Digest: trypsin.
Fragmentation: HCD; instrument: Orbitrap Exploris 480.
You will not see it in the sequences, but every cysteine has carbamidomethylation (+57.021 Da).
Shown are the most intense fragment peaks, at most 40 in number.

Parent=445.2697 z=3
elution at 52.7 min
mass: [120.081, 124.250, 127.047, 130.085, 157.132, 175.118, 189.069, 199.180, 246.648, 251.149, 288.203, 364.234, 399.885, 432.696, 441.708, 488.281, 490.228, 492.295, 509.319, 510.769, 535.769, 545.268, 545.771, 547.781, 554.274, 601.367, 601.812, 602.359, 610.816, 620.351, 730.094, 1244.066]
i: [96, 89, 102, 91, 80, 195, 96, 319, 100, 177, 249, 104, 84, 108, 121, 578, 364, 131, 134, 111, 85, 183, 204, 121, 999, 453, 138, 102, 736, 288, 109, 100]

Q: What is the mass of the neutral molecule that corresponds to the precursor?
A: Applying (m/z − 1.00728) × 3 yields 1332.787 Da.

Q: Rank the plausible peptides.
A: LHIQQILAELR, probability 0.99

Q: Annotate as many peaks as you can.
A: 175.12: y1; 246.65: b4^2+; 251.15: b2; 288.20: y2; 364.23: b3; 488.28: y4; 492.30: b4; 601.37: y5; 620.35: b5

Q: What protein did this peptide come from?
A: E3 ubiquitin-protein ligase UBR5 (ubr-5, G5EDT9), residues 2606 to 2616.

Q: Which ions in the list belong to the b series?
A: b2, b3, b4 and b5.

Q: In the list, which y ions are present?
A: y1, y2, y4 and y5.

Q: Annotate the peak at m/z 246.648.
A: m/z 246.648, ion b4^2+, the first 4 residues (LHIQ), charge 2+.